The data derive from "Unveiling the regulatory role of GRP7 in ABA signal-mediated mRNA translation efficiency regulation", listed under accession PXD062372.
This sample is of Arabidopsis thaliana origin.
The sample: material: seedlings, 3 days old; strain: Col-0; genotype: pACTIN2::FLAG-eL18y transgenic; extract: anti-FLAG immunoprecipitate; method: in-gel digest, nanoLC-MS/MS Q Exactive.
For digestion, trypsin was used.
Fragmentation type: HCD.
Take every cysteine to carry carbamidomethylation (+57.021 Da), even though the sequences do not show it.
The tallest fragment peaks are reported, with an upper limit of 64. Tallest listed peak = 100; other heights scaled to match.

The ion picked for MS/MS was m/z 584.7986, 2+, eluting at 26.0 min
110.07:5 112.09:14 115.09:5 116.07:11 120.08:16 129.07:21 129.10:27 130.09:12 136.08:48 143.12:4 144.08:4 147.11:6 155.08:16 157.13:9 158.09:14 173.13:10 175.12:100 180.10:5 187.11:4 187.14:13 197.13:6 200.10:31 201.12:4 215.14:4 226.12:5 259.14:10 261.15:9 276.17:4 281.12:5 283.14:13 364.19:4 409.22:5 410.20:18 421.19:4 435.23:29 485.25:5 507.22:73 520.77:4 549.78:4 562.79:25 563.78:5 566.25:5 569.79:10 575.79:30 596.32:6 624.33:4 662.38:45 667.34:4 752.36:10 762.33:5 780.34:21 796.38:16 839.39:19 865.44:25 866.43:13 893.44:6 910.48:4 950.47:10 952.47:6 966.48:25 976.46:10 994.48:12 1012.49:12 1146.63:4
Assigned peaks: 112.09 [immonium R-NH3] | 129.07 [b2+] | 158.09 [y1-NH3+] | 173.13 [SI-CO internal] | 175.12 [y1+] | 187.11 [SV internal] | 187.14 [IT-CO internal] | 197.13 [IT-H2O internal] | 200.10 [b3+] | 201.12 [SI internal] | 215.14 [IT internal] | 259.14 [y2-NH3+] | 276.17 [y2+] | 485.25 [y9++] | 507.22 [b6+] | 520.77 [y10++] | 575.79 [precursor-H2O++] | 662.38 [y6+] | 752.36 [a9+] | 762.33 [b9-H2O+] | 780.34 [b9+] | 839.39 [y8-NH3+] | 865.44 [a10+] | 893.44 [b10+] | 952.47 [y9-NH3+] | 976.46 [b11-H2O+] | 994.48 [b11+]
Hits:
#1 AGALGDSVSITR and a sodium ion in place of a proton (+21.982 Da), position not fixed by the fragments, 90%
Protein: Large ribosomal subunit protein eL22y (RPL22C, Q9FE58)
Protein's organism: Arabidopsis thaliana
Precursor neutral mass: 1167.583 Da